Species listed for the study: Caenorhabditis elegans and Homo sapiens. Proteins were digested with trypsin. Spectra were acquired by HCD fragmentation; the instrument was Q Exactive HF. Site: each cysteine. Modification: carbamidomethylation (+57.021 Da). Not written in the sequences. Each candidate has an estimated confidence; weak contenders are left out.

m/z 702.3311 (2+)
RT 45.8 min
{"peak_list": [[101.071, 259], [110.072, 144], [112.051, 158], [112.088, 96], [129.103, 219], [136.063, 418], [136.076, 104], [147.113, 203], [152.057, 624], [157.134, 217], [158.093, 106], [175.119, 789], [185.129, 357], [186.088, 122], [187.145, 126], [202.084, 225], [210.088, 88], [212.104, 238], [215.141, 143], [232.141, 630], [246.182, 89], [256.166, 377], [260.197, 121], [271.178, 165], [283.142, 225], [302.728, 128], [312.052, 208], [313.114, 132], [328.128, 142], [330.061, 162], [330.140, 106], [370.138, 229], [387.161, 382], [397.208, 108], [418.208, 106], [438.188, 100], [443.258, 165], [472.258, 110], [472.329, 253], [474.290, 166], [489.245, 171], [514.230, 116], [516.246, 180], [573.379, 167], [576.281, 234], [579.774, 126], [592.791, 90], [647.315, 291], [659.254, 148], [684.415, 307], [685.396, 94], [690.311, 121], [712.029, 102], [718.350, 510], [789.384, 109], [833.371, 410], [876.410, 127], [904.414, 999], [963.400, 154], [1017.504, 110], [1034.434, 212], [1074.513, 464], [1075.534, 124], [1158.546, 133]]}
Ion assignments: 101.07 -> Q immonium, 112.09 -> R-NH3 immonium, 157.13 -> int IA-CO, 158.09 -> y1-NH3, 175.12 -> y1, 185.13 -> int IA, 186.09 -> int QG, 202.08 -> b2, 232.14 -> y2, 313.11 -> b3-NH3, 330.14 -> b3, 370.14 -> b4-NH3, 387.16 -> b4, 418.21 -> y4, 489.25 -> y5, 576.28 -> y6, 592.79 -> y13-H2O²⁺, 647.32 -> y7, 718.35 -> y8, 833.37 -> y9, 904.41 -> y10, 1017.50 -> y11, 1074.51 -> y12
Best match: SNQGIADAASAADGR
Chance of being right: 99%
Mods: none
Formula: C54H90N20O24
Calculated monoisotopic mass: 1402.6437 Da
Mass error: +2.8 ppm
Intensity explained: 49%
Bond coverage: 12 of 14
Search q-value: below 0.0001
Species: Caenorhabditis elegans
Observed mass: 1402.648 Da
Stretches of unproven order: S1-N2, A12-D13